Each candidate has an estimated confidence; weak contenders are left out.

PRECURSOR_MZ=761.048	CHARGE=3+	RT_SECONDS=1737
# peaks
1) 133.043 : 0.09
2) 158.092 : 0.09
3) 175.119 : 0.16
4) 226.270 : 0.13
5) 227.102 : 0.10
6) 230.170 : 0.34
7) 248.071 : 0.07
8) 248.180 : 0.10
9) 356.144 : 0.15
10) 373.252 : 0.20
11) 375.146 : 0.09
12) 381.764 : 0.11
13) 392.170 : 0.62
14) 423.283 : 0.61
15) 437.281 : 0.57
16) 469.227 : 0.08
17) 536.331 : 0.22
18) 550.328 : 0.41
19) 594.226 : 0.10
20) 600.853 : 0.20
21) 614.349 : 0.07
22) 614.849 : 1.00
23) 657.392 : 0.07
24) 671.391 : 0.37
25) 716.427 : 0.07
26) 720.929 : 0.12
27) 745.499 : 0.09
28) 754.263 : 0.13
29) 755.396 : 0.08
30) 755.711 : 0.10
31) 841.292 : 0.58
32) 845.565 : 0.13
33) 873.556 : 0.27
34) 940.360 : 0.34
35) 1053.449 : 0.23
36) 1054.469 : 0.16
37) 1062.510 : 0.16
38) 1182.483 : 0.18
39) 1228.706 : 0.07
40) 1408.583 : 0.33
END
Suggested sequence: (tmt)-K(tmt)TGQPEELVSC(cam)SDC(cam)GR (confidence 99%)
Modifications: a TMT 6/10/11-plex tag on the N-terminus, a TMT 6/10/11-plex tag on K1, carbamidomethylation on C11 and carbamidomethylation on C14 | Chemical formula: C87[13C]8H159N25[15N]2O33S2 | Theoretical neutral mass: 2280.1244 Da | Matched intensity: 76% | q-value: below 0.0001 | Source protein: Zinc finger protein ubi-d4 (DPF2, Q92785) | Organism: Homo sapiens | Neutral mass: 2280.122 Da | Residues whose order the peaks leave open: K1-G3, P5-E6, S12-D13, C14-G15
Ions assigned: b7^2+ (614.85); y3 (392.17); y7 (841.29); b4^2+ (437.28); b6^2+ (550.33); b8^2+ (671.39); y8 (940.36); whole tag (230.17); y12 (1408.58); b4 (873.56); y9 (1053.45); b3^2+ (373.25); y10 (1182.48); y1 (175.12); PEE internal (356.14); y6 (754.26); a4 (845.57); b9^2+ (720.93); y5 (594.23); PE internal (227.10); y1-NH3 (158.09); b3 (745.50); y3-NH3 (375.15); imm. C(cam) (133.04); PEEL internal (469.23); SC(cam) internal (248.07)

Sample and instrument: The analysed material came from Homo sapiens. Experimental condition: strain: SaOS-2; material: osteosarcoma cells; tmt mix: MST4 overexpression and empty vector control, three replicates each. The protein sample was treated with trypsin for digestion. The peptide ions were fragmented by HCD; the mass spectrometer was Orbitrap Fusion.